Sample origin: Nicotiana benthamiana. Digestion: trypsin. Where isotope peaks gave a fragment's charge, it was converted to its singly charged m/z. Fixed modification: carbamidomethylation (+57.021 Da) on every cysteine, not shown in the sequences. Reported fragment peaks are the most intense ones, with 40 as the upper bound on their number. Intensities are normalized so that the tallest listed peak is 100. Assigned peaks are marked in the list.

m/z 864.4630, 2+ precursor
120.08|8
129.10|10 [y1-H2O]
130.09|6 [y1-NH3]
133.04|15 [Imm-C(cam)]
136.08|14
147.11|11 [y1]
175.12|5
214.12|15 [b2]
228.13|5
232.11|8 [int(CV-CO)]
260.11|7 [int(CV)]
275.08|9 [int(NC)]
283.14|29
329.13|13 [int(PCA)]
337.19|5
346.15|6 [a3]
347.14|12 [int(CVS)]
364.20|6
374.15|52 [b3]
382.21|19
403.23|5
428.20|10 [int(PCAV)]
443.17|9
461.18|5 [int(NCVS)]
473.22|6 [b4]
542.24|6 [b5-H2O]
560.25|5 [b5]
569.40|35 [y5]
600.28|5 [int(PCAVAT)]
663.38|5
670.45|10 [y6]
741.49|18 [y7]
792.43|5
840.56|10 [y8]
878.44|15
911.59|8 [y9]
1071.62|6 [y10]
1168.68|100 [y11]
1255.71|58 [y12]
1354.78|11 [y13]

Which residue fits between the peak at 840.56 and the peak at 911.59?
Taking the difference yields 71.03, in agreement with alanine (A), residue mass 71.04.

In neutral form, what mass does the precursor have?
Neutral mass = 2 × (m/z − 1.00728) = 1726.911 Da.

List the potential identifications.
VNCVSPCAVATPLLVK
Certainty: firm

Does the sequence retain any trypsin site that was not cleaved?
None present.

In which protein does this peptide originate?
Secoisolariciresinol dehydrogenase-like (LOC104219566, A0A1U7W1Q3, Nicotiana sylvestris), residues 191 to 206 (other genes whose proteins hold it: 2).

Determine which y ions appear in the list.
y1, y5, y6, y7, y8, y9, y10, y11, y12 and y13.

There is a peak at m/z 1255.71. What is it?
At m/z 1255.71 the ion is y12, which denotes the last 12 residues (SPCAVATPLLVK), charge 1+.